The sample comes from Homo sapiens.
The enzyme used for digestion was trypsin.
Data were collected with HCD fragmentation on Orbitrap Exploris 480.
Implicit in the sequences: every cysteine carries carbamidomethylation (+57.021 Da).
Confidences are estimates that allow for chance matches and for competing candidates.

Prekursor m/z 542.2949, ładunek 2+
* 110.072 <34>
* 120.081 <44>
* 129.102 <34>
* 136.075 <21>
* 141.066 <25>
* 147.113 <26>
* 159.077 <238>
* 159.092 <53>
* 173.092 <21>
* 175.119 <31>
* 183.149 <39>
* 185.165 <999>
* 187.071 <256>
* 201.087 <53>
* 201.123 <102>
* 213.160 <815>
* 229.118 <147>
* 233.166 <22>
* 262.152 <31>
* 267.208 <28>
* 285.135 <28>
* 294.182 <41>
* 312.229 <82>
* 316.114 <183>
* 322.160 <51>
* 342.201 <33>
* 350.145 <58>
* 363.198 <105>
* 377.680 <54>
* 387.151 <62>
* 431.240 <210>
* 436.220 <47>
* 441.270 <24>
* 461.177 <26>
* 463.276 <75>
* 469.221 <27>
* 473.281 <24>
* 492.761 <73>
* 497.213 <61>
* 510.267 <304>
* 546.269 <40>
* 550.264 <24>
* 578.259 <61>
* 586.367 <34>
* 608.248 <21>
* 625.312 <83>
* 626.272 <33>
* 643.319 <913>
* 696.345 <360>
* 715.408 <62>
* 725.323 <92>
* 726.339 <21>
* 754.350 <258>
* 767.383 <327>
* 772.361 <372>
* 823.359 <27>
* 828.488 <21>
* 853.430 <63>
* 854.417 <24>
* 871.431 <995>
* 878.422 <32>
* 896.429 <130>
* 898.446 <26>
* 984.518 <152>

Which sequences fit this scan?
VLVEPDHFK (0.99)

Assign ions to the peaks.
- 110.072: imm. H
- 120.081: imm. F
- 129.102: y1-H2O+
- 147.113: y1+
- 185.165: a2+
- 201.123: int VE-CO
- 213.160: b2+
- 229.118: int VE
- 285.135: int HF
- 294.182: y2+
- 312.229: b3+
- 322.160: y5++
- 342.201: int LVE
- 350.145: int PDH
- 377.680: y6-H2O++
- 431.240: y3+
- 436.220: y7++
- 441.270: b4+
- 492.761: y8++
- 497.213: int PDHF
- 546.269: y4+
- 625.312: y5-H2O+
- 643.319: y5+
- 754.350: y6-H2O+
- 772.361: y6+
- 871.431: y7+
- 984.518: y8+

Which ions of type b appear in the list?
b2, b3 and b4.

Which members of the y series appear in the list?
y1, y2, y3, y4, y5, y6, y7 and y8.